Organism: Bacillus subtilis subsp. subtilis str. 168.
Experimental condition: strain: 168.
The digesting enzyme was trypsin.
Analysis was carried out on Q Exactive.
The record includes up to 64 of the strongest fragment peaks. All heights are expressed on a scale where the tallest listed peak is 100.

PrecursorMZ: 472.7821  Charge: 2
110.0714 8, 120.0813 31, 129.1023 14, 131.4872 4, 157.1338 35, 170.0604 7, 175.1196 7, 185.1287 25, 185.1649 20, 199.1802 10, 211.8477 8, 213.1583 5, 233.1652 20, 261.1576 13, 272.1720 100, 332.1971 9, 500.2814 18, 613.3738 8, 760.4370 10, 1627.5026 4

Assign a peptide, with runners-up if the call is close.
1) ALFIIDPR	confident

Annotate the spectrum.
m/z 175.12: y1
m/z 272.17: y2
m/z 500.28: y4
m/z 613.37: y5
m/z 760.44: y6
m/z 185.13: b2
m/z 332.20: b3
m/z 157.13: a2
m/z 120.08: Imm-F

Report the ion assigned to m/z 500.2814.
At m/z 500.2814: y4, corresponding to the last 4 residues (IDPR), charge 1+.

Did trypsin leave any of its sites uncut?
There are none.

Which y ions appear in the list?
y1, y2, y4, y5 and y6.

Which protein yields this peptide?
Small ribosomal subunit protein uS2 (rpsB, P21464), residues 160 to 167.